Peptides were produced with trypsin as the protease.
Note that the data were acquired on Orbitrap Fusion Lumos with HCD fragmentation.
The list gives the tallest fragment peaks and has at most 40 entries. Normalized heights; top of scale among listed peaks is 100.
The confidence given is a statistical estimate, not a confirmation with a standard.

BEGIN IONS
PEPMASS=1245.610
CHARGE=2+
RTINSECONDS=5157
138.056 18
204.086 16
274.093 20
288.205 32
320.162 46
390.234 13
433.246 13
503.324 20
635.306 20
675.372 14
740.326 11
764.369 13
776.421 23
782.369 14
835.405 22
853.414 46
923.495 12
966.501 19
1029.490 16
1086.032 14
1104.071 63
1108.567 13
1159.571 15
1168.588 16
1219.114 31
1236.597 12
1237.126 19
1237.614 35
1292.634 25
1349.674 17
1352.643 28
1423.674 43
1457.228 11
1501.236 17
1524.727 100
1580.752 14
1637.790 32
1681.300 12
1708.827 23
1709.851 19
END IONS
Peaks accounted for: 390.234 is y3 +KDK, 503.324 is y4 +I, 675.372 is y6 +GD, 776.421 is y7 +T, 923.495 is y8 +F, 1108.567 is y10 +NA, 1237.614 is y11 +E, 1352.643 is y12 +D, 1423.674 is y13 +A, 1524.727 is y14 +T, 1637.790 is y15 +I, 1708.827 is y16 +A, 1029.490 is y19^2+ +SDF, 1086.032 is y20^2+ +I, 1159.571 is y21^2+ +F, 320.162 is b3 +TAF, 433.246 is b4 +I, 635.306 is b6 +SD, 782.369 is b7 +F, 853.414 is b8 +A, 966.501 is b9 +I, 764.369 is b7-H2O, 835.405 is b8-H2O, 1236.597 is precursor-H2O^2+
Match: TAFISDFAITADENAFTGDIKDK
Estimated confidence: firm, 99%
Elemental formula: C111H168N26O39
Monoisotopic mass: 2489.1962 Da
Cleavages seen: 16 of 22
Observed mass: 2489.205 Da
Order taken from the database: T1-A2, S5-D6, N14-A15, G18-D19, K21-K23